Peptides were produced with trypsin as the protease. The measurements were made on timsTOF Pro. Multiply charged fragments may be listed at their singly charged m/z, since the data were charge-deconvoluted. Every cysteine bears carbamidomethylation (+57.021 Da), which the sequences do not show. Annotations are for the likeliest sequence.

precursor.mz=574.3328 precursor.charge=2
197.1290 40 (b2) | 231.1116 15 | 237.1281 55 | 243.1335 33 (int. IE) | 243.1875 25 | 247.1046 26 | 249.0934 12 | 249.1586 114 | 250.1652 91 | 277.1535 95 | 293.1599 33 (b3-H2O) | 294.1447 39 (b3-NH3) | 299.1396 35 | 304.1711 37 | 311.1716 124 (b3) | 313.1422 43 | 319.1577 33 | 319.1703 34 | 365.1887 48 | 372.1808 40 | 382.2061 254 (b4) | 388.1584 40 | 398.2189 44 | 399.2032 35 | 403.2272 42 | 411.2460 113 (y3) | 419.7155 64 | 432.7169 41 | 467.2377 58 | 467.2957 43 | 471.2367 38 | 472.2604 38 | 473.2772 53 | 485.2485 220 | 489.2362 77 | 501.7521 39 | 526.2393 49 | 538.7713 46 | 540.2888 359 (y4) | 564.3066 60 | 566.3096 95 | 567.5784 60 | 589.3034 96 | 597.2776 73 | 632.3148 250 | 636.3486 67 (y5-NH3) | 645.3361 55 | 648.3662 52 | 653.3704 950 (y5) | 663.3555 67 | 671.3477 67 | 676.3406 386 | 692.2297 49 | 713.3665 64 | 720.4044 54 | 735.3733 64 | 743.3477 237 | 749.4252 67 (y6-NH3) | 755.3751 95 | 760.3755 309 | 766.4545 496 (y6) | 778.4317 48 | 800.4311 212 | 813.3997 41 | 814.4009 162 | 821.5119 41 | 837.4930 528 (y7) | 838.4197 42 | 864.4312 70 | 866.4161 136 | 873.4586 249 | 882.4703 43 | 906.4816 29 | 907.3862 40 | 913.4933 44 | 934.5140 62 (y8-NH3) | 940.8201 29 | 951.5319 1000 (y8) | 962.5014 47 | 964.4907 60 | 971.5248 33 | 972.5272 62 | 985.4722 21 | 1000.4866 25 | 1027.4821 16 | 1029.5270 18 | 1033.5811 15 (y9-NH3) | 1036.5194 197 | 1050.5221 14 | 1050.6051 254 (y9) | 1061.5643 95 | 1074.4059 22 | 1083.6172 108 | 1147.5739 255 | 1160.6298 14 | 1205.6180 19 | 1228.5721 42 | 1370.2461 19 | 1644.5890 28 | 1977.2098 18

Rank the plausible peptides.
- PVNAIIEHVR - 99%

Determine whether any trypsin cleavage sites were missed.
Zero.

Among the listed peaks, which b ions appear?
b2, b3 and b4.

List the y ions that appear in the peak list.
y3, y4, y5, y6, y7, y8 and y9.

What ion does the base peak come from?
The peak at m/z 951.5319 is the ion y8, which here means the last 8 residues (NAIIEHVR), charge 1+.